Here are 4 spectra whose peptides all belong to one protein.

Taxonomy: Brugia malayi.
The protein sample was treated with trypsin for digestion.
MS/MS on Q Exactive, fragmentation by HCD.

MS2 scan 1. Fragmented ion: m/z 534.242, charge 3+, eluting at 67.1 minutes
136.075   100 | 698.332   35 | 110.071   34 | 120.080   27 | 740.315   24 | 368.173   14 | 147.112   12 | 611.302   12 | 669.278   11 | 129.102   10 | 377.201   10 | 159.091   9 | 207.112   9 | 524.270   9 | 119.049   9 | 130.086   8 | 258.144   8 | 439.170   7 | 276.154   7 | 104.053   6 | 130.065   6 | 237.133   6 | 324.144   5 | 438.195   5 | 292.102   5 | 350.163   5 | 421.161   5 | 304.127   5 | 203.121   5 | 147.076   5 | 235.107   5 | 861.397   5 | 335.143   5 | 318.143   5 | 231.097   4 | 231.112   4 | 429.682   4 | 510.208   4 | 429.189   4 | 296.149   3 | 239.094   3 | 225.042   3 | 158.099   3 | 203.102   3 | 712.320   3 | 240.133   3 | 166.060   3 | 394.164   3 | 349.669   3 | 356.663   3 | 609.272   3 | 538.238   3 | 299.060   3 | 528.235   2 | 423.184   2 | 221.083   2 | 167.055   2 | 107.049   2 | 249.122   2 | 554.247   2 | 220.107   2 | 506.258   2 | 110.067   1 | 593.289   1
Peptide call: MVHWDAYSSFTEK, probability 0.99
Fragment annotation: 147.112 [y1+]; 276.154 [y2+]; 377.201 [y3+]; 524.270 [y4+]; 611.302 [y5+]; 698.332 [y6+]; 349.669 [y6++]; 861.397 [y7+]; 231.112 [b2+]; 368.173 [b3+]; 554.247 [b4+]; 669.278 [b5+]; 335.143 [b5++]; 740.315 [b6+]; 129.102 [y1-H2O+]; 130.086 [y1-NH3+]; 258.144 [y2-H2O+]; 506.258 [y4-H2O+]; 593.289 [y5-H2O+]; 350.163 [b3-H2O+]; 203.121 [a2+]; 712.320 [a6+]; 528.235 [precursor-H2O+++]; 203.102 [int TE-CO]; 207.112 [int AY-CO]; 231.097 [int TE]; 235.107 [int AY]; 237.133 [int VH]; 249.122 [int FT]; 296.149 [int HW-CO]; 324.144 [int HW]; 423.184 [int SSFT]; 439.170 [int HWD]; 510.208 [int HWDA]; 538.238 [int VHWD]; 104.053 [Imm-M]; 110.071 [Imm-H]; 120.080 [Imm-F]; 136.075 [Imm-Y]; 159.091 [Imm-W]

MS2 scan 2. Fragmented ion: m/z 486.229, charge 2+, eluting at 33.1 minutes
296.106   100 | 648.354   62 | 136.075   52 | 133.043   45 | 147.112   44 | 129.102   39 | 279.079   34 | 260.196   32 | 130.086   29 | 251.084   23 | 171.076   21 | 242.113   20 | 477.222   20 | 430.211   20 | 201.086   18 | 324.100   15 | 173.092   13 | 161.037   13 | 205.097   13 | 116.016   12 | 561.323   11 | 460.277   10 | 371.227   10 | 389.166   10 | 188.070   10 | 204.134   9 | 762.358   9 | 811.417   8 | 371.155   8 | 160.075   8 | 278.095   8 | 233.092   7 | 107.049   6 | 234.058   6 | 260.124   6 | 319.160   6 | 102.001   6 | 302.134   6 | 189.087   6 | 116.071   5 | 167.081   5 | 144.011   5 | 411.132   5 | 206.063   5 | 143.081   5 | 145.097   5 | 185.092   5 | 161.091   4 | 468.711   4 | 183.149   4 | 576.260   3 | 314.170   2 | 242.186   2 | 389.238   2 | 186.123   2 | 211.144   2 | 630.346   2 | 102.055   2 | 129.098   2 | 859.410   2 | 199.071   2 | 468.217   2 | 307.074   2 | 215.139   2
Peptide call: C[Carbamidomethyl]YSTAELK, probability 0.99
Fragment annotation: 147.112 [y1+]; 260.196 [y2+]; 389.238 [y3+]; 460.277 [y4+]; 561.323 [y5+]; 648.354 [y6+]; 811.417 [y7+]; 324.100 [b2+]; 411.132 [b3+]; 129.102 [y1-H2O+]; 130.086 [y1-NH3+]; 242.186 [y2-H2O+]; 371.227 [y3-H2O+]; 630.346 [y6-H2O+]; 133.043 [a1+]; 296.106 [a2+]; 477.222 [precursor-H2O++]; 145.097 [int TA-CO]; 161.091 [int ST-CO]; 171.076 [int ST-H2O]; 173.092 [int TA]; 189.087 [int ST]; 201.086 [int AE]; 242.113 [int STA-H2O]; 260.124 [int STA]; 302.134 [int TAE]; 314.170 [int AEL]; 389.166 [int STAE]; 102.055 [Imm-E]; 136.075 [Imm-Y]

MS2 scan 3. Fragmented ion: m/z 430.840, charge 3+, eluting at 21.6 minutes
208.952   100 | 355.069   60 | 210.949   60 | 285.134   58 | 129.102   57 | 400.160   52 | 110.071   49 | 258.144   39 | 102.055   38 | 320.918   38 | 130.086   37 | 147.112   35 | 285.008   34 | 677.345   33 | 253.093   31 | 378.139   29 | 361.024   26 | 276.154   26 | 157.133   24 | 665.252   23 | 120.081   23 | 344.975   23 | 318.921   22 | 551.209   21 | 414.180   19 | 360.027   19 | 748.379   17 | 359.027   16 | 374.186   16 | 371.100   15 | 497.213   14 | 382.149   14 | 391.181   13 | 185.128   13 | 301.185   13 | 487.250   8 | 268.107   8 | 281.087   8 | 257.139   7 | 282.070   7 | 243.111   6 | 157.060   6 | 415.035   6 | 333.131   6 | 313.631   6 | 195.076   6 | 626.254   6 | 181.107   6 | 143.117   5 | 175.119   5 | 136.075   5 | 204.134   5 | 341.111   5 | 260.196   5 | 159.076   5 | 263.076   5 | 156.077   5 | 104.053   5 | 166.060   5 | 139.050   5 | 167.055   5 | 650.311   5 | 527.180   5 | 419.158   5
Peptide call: FHDPENC[Carbamidomethyl]DEK, probability 0.99
Fragment annotation: 147.112 [y1+]; 276.154 [y2+]; 391.181 [y3+]; 551.209 [y4+]; 665.252 [y5+]; 333.131 [y5++]; 285.134 [b2+]; 400.160 [b3+]; 497.213 [b4+]; 626.254 [b5+]; 313.631 [b5++]; 129.102 [y1-H2O+]; 130.086 [y1-NH3+]; 258.144 [y2-H2O+]; 382.149 [b3-H2O+]; 257.139 [a2+]; 102.055 [Imm-E]; 110.071 [Imm-H]; 120.081 [Imm-F]

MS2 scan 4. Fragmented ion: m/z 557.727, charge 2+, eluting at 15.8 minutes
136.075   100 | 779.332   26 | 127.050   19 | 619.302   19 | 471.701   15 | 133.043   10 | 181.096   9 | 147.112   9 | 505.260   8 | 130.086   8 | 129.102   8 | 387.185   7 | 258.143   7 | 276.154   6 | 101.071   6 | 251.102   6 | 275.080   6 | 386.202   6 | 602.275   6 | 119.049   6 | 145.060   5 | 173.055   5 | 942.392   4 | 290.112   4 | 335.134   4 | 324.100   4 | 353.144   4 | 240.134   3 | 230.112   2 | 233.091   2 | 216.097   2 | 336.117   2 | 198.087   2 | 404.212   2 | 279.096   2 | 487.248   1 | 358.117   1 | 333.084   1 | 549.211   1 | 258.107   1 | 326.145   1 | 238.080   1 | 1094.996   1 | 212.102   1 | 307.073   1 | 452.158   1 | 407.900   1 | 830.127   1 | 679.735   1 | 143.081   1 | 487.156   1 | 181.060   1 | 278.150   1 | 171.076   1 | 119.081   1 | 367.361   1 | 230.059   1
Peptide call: GDYC[Carbamidomethyl]NTQEK, probability 0.99
Fragment annotation: 147.112 [y1+]; 276.154 [y2+]; 404.212 [y3+]; 505.260 [y4+]; 619.302 [y5+]; 779.332 [y6+]; 942.392 [y7+]; 471.701 [y7++]; 173.055 [b2+]; 336.117 [b3+]; 129.102 [y1-H2O+]; 130.086 [y1-NH3+]; 258.143 [y2-H2O+]; 386.202 [y3-H2O+]; 387.185 [y3-NH3+]; 487.248 [y4-H2O+]; 602.275 [y5-NH3+]; 145.060 [a2+]; 549.211 [precursor-NH3++]; 198.087 [int NT-H2O]; 212.102 [int TQ-H2O]; 216.097 [int NT]; 230.112 [int TQ]; 251.102 [int DY-CO]; 258.107 [int QE]; 275.080 [int C[Carbamidomethyl]N]; 279.096 [int DY]; 324.100 [int YC[Carbamidomethyl]]; 101.071 [Imm-Q]; 133.043 [Imm-C(cam)]; 136.075 [Imm-Y]

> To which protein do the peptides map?
Bm8327 (Bm8327, A0A4E9FLS2).

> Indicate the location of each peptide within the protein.
MVHWDAYSSFTEK (1-13), CYSTAELK (46-53), GDYCNTQEK (90-98), FHDPENCDEK (111-120).

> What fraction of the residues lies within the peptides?
40 of 352 residues; coverage 11%.